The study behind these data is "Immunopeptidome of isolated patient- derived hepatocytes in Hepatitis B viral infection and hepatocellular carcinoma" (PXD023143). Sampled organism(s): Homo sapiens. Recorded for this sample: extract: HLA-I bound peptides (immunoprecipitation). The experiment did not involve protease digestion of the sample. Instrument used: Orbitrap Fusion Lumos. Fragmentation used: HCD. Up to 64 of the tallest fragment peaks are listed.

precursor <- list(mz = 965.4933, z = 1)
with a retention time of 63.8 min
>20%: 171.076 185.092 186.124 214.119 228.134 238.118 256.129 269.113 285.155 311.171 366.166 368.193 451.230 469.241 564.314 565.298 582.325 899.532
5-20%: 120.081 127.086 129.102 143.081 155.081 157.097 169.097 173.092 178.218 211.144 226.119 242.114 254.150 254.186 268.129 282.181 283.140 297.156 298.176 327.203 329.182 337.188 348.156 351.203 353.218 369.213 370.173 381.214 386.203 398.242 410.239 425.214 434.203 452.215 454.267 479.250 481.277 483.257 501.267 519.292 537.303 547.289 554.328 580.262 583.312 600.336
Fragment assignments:
y3+: 366.166
b2+: 214.119
b5-H2O+: 469.241
b3+: 285.155
a2+: 186.124
b6-H2O+: 582.325
b4-H2O+: 368.193
y2+: 269.113
b6+: 600.336
b4+: 386.203
int(LPS): 298.176
y4+: 479.250
y3-H2O+: 348.156
b6-NH3+: 583.312
Assignment: NVATTLPSY
Estimated probability: 99%
Other possibilities: -
Mods: none; Calculated monoisotopic mass: 964.4866 Da; Precursor error: -0.6 ppm; Backbone bonds with an ion: 6 of 8; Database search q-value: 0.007; Protein match: NEDD4 family-interacting protein 1 (NDFIP1, Q9BT67); Residues: 68-76; Species: Homo sapiens; Neutral mass: 964.486 Da